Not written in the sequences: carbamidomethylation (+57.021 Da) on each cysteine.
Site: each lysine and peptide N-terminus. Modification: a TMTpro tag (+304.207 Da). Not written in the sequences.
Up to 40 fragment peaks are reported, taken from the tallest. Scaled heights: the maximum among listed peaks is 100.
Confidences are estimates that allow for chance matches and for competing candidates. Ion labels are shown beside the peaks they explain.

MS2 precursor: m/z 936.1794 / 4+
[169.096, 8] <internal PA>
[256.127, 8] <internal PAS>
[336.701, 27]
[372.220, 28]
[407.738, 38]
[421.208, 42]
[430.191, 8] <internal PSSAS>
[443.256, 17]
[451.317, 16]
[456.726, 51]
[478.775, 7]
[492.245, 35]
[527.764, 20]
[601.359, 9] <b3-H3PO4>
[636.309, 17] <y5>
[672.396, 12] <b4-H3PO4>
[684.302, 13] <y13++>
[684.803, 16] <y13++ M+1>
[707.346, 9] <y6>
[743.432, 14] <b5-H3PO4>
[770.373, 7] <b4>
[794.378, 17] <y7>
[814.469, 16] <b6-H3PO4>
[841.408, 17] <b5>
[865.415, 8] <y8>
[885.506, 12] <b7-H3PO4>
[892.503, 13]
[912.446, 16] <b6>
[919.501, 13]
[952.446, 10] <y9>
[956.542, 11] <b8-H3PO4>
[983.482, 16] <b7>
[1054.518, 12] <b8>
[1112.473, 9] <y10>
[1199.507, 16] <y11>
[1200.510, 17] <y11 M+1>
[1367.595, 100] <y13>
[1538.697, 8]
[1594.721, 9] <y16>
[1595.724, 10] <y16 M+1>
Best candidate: NLS[+79.9663]AAAAASSSSSPSSASSAAGGLPASCSASASLCTR (leaning)
Observed mass: 3740.688 Da

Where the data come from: Sample details: fraction: 1. Protein cleavage by trypsin. Precursors were fragmented using HCD.